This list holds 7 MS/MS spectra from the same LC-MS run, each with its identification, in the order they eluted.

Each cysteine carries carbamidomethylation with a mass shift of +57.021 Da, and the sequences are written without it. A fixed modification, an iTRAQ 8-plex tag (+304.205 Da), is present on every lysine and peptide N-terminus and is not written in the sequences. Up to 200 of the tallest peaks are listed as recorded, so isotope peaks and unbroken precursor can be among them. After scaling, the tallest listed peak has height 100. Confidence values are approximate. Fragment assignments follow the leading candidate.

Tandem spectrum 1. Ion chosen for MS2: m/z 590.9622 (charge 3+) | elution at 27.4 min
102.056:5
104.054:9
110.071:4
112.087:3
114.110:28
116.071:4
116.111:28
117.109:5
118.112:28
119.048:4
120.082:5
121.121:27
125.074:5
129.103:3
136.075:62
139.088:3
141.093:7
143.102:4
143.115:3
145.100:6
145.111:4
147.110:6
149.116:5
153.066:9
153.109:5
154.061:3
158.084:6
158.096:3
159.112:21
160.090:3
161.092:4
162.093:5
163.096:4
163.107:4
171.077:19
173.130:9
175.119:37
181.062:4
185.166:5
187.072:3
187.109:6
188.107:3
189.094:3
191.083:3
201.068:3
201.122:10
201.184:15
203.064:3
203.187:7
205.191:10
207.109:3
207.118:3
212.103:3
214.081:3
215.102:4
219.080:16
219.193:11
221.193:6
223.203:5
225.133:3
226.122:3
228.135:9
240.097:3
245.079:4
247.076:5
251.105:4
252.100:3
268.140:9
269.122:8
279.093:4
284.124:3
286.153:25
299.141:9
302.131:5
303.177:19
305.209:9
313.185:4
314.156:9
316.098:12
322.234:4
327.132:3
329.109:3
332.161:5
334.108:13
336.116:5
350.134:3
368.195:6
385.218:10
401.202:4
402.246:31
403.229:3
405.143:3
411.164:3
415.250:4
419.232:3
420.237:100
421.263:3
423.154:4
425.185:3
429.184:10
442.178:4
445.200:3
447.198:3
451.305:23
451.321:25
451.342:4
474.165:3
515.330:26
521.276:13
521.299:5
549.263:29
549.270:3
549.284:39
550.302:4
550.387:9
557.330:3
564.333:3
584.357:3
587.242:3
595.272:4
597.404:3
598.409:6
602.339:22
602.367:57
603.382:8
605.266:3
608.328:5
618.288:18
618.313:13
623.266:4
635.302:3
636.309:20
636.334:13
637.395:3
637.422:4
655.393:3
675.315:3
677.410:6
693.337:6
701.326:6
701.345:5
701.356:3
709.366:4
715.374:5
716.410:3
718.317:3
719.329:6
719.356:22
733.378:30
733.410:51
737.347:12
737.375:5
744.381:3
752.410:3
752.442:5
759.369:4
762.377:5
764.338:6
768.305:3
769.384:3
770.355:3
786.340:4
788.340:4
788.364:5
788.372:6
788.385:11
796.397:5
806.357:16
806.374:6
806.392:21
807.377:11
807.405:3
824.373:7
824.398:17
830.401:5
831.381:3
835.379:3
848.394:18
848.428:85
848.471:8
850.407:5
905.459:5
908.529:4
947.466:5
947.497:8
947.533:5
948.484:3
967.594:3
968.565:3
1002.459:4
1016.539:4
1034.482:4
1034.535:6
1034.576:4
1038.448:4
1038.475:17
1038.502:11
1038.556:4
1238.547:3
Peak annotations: 175.12 = y1 +R; 303.18 = y2 +Q; 402.25 = y3 +V; 515.33 = y4 +L; 602.37 = y5 +S; 733.41 = y6 +M; 848.43 = y7 +D; 947.50 = y8 +V; 1034.54 = y9 +S; 420.24 = b1 +D; 549.28 = b2 +E; 636.31 = b3 +S; 737.38 = b4 +T; 824.40 = b5 +S; 1038.50 = b7 +VD; 158.10 = y1-NH3; 286.15 = y2-NH3; 385.22 = y3-NH3; 584.36 = y5-H2O; 1016.54 = y9-H2O; 618.31 = b3-H2O; 719.36 = b4-H2O; 806.39 = b5-H2O; 905.46 = b6-H2O; 1238.55 = b9-H2O; 521.30 = a2; 608.33 = a3; 709.37 = a4; 796.40 = a5; 159.11 = int SV-CO; 173.13 = int SL-CO; 187.11 = int SV; 201.07 = int MS-H2O; 201.12 = int SL; 215.10 = int VD; 219.08 = int MS; 228.14 = int VQ; 247.08 = int DM; 316.10 = int DMS-H2O; 334.11 = int DMS; 102.06 = immonium E; 104.05 = immonium M; 112.09 = immonium R-NH3; 114.11 = reporter ion; 116.11 = reporter ion; 117.11 = reporter ion; 118.11 = reporter ion; 121.12 = reporter ion
Call: DESTSVDMSLVQR - 99%

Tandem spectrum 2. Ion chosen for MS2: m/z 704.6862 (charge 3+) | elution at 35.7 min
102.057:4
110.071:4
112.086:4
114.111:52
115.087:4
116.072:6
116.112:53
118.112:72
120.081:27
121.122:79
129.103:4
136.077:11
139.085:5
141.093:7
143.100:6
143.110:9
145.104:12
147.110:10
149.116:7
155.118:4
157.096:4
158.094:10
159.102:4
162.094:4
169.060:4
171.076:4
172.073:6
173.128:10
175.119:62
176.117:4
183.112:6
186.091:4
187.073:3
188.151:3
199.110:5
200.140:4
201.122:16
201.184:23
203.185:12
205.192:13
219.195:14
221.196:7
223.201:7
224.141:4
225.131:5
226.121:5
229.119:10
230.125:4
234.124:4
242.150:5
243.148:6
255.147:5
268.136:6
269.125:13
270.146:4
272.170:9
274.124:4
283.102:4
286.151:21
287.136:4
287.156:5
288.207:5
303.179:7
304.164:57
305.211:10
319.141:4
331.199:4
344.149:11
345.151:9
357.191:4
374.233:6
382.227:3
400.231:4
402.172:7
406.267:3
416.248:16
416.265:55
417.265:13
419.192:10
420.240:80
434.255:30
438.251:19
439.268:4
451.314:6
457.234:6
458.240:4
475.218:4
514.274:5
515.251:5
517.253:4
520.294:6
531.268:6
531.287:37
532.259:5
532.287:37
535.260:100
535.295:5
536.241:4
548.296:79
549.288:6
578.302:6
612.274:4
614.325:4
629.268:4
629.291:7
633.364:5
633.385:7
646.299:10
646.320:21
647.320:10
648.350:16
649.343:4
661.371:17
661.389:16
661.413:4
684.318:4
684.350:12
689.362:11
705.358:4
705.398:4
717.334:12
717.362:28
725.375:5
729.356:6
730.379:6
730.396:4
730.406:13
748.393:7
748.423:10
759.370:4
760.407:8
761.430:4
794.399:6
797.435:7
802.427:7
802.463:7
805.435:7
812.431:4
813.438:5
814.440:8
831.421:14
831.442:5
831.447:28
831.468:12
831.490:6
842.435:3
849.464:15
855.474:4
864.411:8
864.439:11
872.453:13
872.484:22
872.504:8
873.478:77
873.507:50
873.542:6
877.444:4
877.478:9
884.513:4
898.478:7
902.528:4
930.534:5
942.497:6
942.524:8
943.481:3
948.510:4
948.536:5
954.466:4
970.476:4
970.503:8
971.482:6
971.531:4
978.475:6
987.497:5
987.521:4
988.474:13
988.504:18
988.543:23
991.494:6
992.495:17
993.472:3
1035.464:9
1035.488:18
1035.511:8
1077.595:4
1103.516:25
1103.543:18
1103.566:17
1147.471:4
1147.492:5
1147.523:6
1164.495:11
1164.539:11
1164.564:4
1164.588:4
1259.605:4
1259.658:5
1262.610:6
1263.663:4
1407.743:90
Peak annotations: 175.12 = y1 +R; 304.16 = y2 +E; 419.19 = y3 +D; 646.32 = y5 +NI; 717.36 = y6 +A; 864.41 = y7 +F; 978.48 = y8 +N; 1035.49 = y9 +G; 1164.54 = y10 +E; 434.26 = b1 +E; 548.30 = b2 +N; 661.39 = b3 +L; 748.42 = b4 +S; 849.46 = b5 +T; 948.54 = b6 +V; 1077.60 = b7 +E; 158.09 = y1-NH3; 286.15 = y2-H2O; 287.14 = y2-NH3; 402.17 = y3-NH3; 514.27 = y4-H2O; 515.25 = y4-NH3; 629.29 = y5-NH3; 1147.52 = y10-NH3; 717.33 = y13-H2O(2+); 531.27 = b2-NH3; 730.41 = b4-H2O; 831.45 = b5-H2O; 930.53 = b6-H2O; 406.27 = a1; 520.29 = a2; 633.39 = a3; 319.14 = int GNF; 102.06 = immonium E; 112.09 = immonium R-NH3; 114.11 = reporter ion; 116.11 = reporter ion; 118.11 = reporter ion; 121.12 = reporter ion; 287.16 = y2-H2O M+1; 647.32 = y5 M+1
Call: ENLSTVEGNFANIDER - 99%

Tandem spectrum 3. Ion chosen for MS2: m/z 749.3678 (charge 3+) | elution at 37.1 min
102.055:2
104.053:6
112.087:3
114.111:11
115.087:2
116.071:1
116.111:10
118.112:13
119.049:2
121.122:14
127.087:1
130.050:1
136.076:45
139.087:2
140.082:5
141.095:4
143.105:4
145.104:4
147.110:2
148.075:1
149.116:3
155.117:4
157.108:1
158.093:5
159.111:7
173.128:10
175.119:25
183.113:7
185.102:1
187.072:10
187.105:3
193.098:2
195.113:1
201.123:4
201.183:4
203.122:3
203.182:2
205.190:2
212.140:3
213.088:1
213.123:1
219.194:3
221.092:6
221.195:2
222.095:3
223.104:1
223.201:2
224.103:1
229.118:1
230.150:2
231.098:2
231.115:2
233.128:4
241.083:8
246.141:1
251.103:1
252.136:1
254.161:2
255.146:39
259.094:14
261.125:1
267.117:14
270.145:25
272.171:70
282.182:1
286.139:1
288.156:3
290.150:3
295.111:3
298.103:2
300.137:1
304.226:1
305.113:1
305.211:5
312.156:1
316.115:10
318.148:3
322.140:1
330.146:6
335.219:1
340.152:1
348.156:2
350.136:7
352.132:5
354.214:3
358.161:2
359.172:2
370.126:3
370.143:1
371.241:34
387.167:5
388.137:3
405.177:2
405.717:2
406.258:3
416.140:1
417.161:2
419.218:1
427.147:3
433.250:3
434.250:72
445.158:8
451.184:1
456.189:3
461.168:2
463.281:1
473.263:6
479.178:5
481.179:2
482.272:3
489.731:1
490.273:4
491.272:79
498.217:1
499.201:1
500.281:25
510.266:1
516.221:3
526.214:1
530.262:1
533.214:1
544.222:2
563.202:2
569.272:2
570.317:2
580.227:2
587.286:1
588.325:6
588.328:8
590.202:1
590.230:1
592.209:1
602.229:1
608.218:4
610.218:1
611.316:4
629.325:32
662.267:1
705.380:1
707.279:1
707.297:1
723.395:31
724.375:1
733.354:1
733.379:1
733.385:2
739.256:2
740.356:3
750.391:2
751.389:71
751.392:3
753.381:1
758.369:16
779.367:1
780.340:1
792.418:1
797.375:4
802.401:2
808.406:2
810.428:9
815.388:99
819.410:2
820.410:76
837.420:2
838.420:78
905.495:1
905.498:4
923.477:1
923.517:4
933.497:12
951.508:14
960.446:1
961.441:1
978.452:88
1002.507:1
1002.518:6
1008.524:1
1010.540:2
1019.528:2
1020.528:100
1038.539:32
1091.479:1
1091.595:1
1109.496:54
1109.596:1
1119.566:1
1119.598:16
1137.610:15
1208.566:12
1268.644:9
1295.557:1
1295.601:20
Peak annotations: 175.12 = y1 +R; 272.17 = y2 +P; 371.24 = y3 +V; 500.28 = y4 +E; 629.33 = y5 +E; 758.37 = y6 +E; 815.39 = y7 +G; 978.45 = y8 +Y; 489.73 = y8(2+); 1109.50 = y9 +M; 1208.57 = y10 +V; 1295.60 = y11 +S; 434.25 = b1 +E; 491.27 = b2 +G; 588.33 = b3 +P; 751.39 = b4 +Y; 838.42 = b5 +S; 951.51 = b6 +I; 1038.54 = b7 +S; 1137.61 = b8 +V; 1268.64 = b9 +M; 157.11 = y1-H2O; 158.09 = y1-NH3; 254.16 = y2-H2O; 255.15 = y2-NH3; 354.21 = y3-NH3; 482.27 = y4-H2O; 611.32 = y5-H2O; 740.36 = y6-H2O; 797.38 = y7-H2O; 960.45 = y8-H2O; 1091.48 = y9-H2O; 473.26 = b2-H2O; 570.32 = b3-H2O; 733.38 = b4-H2O; 820.41 = b5-H2O; 933.50 = b6-H2O; 1020.53 = b7-H2O; 1119.60 = b8-H2O; 406.26 = a1; 463.28 = a2; 723.40 = a4; 810.43 = a5; 923.52 = a6; 1010.54 = a7; 173.13 = int SI-CO; 183.11 = int SI-H2O; 187.07 = int GE; 193.10 = int YG-CO; 201.12 = int SI; 203.12 = int VM-CO; 221.09 = int YG; 229.12 = int EV; 231.10 = int EE-CO; 231.12 = int VM; 233.13 = int PY-CO; 241.08 = int EE-H2O; 251.10 = int YS; 259.09 = int EE; 261.13 = int PY; 267.12 = int MY-CO; 270.15 = int SIS-H2O; 288.16 = int SIS; 295.11 = int MY; 298.10 = int GEE-H2O; 300.14 = int SVM-H2O; 316.12 = int GEE; 318.15 = int SVM; 330.15 = int PYS-H2O; 340.15 = int EEV-H2O; 348.16 = int PYS; 350.14 = int YGE; 352.13 = int MYG; 358.16 = int EEV; 370.13 = int EEE-H2O; 388.14 = int EEE; 405.18 = int GPYS; 445.16 = int GEEE; 479.18 = int YGEE; 102.06 = immonium E; 104.05 = immonium M; 112.09 = immonium R-NH3; 136.08 = immonium Y; 305.21 = intact tag; 114.11 = reporter ion; 116.11 = reporter ion; 118.11 = reporter ion; 121.12 = reporter ion
Call: EGPYSISVMYGEEEVPR - 99%

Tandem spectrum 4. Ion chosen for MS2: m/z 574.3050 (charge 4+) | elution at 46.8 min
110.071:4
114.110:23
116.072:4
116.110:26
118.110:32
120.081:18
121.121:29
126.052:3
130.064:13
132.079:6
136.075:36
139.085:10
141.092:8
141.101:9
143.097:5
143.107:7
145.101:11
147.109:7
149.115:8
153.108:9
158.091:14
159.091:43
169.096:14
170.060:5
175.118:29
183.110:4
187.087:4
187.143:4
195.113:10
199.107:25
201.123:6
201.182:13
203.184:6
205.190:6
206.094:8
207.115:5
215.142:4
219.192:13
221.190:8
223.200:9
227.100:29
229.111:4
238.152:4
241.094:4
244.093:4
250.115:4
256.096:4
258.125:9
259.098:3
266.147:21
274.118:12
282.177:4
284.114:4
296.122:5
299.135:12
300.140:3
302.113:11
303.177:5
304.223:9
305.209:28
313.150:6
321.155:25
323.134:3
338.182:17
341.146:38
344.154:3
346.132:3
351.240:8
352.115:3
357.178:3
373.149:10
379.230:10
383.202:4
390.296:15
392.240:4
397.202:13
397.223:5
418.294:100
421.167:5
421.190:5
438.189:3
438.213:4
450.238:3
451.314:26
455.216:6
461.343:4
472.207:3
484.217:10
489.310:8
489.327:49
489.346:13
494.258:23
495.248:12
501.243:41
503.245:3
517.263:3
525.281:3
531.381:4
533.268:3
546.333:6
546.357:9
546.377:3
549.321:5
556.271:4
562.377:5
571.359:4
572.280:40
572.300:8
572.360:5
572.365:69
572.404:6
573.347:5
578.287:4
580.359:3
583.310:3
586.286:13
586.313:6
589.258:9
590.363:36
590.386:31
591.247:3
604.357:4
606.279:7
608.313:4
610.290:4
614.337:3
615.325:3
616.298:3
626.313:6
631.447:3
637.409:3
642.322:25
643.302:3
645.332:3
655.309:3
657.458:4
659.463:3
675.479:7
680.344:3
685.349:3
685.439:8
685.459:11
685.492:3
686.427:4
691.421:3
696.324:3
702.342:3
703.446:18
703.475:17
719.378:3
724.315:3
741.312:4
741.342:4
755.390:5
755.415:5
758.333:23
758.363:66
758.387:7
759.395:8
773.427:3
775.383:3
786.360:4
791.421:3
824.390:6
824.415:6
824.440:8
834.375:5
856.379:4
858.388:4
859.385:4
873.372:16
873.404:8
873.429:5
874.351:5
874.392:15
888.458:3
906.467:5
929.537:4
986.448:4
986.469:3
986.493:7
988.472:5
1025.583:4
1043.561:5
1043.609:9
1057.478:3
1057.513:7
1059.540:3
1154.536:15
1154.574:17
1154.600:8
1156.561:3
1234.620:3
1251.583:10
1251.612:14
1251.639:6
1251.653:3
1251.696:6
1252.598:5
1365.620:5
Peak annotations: 175.12 = y1 +R; 338.18 = y2 +Y; 501.24 = y3 +Y; 572.28 = y4 +A; 758.36 = y5 +W; 873.40 = y6 +D; 986.47 = y7 +I; 1057.51 = y8 +A; 1154.57 = y9 +P; 1251.61 = y10 +P; 626.31 = y10(2+); 418.29 = b1 +L; 489.33 = b2 +A; 590.39 = b3 +T; 703.48 = b4 +L; 1043.61 = b7 +PEN; 158.09 = y1-NH3; 321.16 = y2-NH3; 484.22 = y3-NH3; 741.34 = y5-NH3; 856.38 = y6-NH3; 572.37 = b3-H2O; 685.46 = b4-H2O; 1025.58 = b7-H2O; 390.30 = a1; 461.34 = a2; 562.38 = a3; 141.10 = int PA-CO; 169.10 = int PA; 195.11 = int PP; 244.09 = int EN; 258.13 = int WA; 274.12 = int DW-CO; 302.11 = int DW; 323.13 = int PEN-H2O; 341.15 = int PEN; 373.15 = int DWA; 421.19 = int WAY; 494.26 = int PPAID; 680.34 = int PPAIDW; 136.08 = immonium Y; 159.09 = immonium W; 114.11 = reporter ion; 116.11 = reporter ion; 118.11 = reporter ion; 121.12 = reporter ion
Call: LATLPENPPAIDWAYYR - 99%

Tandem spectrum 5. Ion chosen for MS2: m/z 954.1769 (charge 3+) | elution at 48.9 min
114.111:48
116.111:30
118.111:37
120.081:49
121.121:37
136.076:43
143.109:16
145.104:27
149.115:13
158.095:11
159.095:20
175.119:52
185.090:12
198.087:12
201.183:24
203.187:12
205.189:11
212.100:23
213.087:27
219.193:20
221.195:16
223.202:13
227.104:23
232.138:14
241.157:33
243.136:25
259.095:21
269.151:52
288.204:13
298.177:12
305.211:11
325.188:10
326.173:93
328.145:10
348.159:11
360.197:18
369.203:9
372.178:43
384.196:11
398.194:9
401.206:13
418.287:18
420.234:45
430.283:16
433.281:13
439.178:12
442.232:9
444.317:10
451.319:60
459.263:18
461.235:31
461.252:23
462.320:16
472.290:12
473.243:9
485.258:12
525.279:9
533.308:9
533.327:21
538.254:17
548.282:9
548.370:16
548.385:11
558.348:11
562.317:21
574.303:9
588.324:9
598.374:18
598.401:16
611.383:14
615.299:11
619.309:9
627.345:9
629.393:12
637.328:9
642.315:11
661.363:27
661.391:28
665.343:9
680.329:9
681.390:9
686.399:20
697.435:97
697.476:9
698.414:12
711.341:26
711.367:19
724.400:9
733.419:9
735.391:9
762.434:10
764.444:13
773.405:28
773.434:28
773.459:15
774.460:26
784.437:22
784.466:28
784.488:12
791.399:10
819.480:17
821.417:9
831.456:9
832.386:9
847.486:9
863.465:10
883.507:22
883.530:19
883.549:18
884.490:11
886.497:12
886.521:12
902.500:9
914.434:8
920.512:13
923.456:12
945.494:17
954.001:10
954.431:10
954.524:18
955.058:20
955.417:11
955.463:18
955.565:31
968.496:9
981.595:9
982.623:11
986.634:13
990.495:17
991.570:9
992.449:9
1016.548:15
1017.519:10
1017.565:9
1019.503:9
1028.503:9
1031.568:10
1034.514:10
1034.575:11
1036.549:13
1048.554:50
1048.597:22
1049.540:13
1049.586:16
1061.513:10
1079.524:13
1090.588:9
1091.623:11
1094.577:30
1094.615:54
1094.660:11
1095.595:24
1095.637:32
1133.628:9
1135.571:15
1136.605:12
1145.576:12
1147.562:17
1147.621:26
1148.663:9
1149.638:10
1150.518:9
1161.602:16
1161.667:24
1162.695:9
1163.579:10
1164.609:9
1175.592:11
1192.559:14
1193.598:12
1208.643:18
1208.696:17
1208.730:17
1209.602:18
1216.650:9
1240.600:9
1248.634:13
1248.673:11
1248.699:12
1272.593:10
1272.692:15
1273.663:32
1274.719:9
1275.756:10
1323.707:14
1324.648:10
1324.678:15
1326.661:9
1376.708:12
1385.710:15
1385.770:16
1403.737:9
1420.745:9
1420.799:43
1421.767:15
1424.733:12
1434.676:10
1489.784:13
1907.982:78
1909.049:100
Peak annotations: 175.12 = y1 +R; 430.28 = y4 +GVV; 697.44 = y7 +PGI; 883.51 = y8 +W; 1094.62 = y10 +PN; 1324.68 = y12 +DD; 433.28 = b1 +Q; 562.32 = b2 +E; 661.39 = b3 +V; 762.43 = b4 +T; 920.51 = b6 +GT; 1048.55 = b8 +AG; 1161.67 = b9 +L; 1274.72 = b10 +L; 158.10 = y1-NH3; 902.50 = b6-H2O; 1420.75 = b11-NH3; 136.08 = immonium Y; 159.10 = immonium W; 114.11 = reporter ion; 116.11 = reporter ion; 118.11 = reporter ion; 121.12 = reporter ion
Call: QEVTGTAGLLYVDDPNWPGIGVVR - 90%

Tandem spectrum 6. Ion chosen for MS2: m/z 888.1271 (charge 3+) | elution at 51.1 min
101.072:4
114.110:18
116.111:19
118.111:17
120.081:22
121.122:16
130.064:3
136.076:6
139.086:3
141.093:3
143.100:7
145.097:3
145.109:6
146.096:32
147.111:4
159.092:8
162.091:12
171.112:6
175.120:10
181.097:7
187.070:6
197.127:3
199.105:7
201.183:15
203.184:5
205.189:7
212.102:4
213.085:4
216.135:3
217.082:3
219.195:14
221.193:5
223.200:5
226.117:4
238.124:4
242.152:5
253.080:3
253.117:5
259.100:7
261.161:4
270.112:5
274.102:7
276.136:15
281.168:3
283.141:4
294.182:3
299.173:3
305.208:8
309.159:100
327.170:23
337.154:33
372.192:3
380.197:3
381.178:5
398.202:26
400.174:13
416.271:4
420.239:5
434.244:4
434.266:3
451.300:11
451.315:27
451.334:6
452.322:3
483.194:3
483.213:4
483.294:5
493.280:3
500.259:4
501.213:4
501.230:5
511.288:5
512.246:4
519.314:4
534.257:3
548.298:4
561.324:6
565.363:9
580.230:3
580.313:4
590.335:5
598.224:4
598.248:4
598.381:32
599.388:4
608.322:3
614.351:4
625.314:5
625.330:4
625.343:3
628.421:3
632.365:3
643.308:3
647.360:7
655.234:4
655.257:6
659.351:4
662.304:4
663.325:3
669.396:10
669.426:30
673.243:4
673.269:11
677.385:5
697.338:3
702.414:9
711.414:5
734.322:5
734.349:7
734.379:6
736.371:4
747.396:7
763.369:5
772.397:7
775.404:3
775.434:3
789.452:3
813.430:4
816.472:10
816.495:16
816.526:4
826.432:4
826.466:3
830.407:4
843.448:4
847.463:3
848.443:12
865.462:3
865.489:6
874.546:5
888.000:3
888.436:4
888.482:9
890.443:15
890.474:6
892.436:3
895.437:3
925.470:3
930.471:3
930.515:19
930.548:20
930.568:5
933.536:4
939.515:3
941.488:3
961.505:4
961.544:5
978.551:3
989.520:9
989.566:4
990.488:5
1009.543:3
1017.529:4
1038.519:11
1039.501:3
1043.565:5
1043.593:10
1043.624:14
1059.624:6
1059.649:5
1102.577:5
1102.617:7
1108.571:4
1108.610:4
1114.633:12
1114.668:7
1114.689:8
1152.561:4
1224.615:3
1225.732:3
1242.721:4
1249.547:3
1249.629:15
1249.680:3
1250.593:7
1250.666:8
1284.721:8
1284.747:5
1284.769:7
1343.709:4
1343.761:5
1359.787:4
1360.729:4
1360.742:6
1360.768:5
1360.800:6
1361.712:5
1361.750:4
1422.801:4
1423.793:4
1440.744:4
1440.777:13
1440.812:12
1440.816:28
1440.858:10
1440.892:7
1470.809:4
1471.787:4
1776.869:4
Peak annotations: 175.12 = y1 +R; 711.41 = y5; 826.43 = y6 +D; 941.49 = y7 +D; 1038.52 = y8 +P; 1152.56 = y9 +N; 1249.63 = y10 +P; 625.31 = y10(2+); 548.30 = b2 +EN; 647.36 = b3 +V; 775.43 = b4 +Q; 890.44 = b5 +D; 989.52 = b6 +V; 1102.62 = b7 +L; 772.40 = y13-NH3(2+); 101.07 = immonium Q; 136.08 = immonium Y; 114.11 = reporter ion; 116.11 = reporter ion; 118.11 = reporter ion; 121.12 = reporter ion
Call: ENVQDVLPTLPNPDDYFLLR - 90%

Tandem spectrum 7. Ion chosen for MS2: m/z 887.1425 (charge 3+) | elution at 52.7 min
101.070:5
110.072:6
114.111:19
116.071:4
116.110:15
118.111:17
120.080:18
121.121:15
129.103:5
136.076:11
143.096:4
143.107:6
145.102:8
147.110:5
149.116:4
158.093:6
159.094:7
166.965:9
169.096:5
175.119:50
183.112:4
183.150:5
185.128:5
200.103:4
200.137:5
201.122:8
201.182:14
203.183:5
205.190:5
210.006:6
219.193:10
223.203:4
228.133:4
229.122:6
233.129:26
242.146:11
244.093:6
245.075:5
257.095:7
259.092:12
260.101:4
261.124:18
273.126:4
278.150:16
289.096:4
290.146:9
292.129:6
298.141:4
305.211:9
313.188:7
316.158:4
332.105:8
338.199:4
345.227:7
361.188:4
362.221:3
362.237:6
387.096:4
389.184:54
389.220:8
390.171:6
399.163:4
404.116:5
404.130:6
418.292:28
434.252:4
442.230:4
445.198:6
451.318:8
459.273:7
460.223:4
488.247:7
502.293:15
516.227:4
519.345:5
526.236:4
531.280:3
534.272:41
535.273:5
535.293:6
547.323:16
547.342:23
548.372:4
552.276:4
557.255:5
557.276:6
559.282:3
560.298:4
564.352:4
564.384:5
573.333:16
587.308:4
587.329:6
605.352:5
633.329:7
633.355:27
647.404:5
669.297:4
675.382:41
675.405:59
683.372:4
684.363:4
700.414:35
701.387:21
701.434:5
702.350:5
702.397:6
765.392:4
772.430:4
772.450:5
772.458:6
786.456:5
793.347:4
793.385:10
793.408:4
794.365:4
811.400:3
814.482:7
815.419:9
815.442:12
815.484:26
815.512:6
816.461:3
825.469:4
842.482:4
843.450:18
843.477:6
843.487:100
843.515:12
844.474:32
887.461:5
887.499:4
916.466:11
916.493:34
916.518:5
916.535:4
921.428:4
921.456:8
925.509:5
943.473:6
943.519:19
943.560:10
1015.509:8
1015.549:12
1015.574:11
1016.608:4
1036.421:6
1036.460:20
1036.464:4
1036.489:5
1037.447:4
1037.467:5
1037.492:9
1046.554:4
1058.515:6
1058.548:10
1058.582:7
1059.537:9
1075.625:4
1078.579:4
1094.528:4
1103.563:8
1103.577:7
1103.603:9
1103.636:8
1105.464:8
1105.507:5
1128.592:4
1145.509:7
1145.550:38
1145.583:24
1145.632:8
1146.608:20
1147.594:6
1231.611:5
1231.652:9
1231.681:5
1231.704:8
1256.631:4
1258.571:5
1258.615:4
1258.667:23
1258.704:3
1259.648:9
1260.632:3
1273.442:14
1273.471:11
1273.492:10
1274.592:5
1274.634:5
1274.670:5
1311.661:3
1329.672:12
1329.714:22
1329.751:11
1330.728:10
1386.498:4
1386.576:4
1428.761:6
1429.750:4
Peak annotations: 175.12 = y1 +R; 290.15 = y2 +D; 389.22 = y3 +V; 502.29 = y4 +L; 573.33 = y5 +A; 701.39 = y6 +Q; 814.48 = y7 +L; 943.52 = y8 +E; 1058.55 = y9 +D; 1145.58 = y10 +S; 1258.67 = y11 +L; 1329.71 = y12 +A; 1428.76 = y13 +V; 418.29 = b1 +L; 547.34 = b2 +E; 675.41 = b3 +Q; 772.46 = b4 +P; 843.49 = b5 +A; 1103.60 = b7 +PY; 1231.65 = b8 +Q; 158.09 = y1-NH3; 683.37 = y6-H2O; 684.36 = y6-NH3; 925.51 = y8-H2O; 825.47 = b5-H2O; 519.35 = a2; 647.40 = a3; 313.19 = int LQA; 389.18 = int PYQ; 442.23 = int ELQA; 460.22 = int APYQ; 488.25 = int PYQV; 101.07 = immonium Q; 136.08 = immonium Y; 305.21 = intact tag; 114.11 = reporter ion; 116.11 = reporter ion; 118.11 = reporter ion; 121.12 = reporter ion; 702.40 = y6 M+1; 1330.73 = y12 M+1
Call: LEQPAPYQVALSDELQALVDR - 99%

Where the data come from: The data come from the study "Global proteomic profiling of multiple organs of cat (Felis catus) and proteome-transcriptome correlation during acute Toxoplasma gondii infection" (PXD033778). The origin of the sample is Felis catus. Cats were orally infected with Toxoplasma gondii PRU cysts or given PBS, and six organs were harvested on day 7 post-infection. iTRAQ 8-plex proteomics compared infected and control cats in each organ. Sample details: time: 7 days post-infection. The sample was digested using trypsin. The instrument was TripleTOF 5600.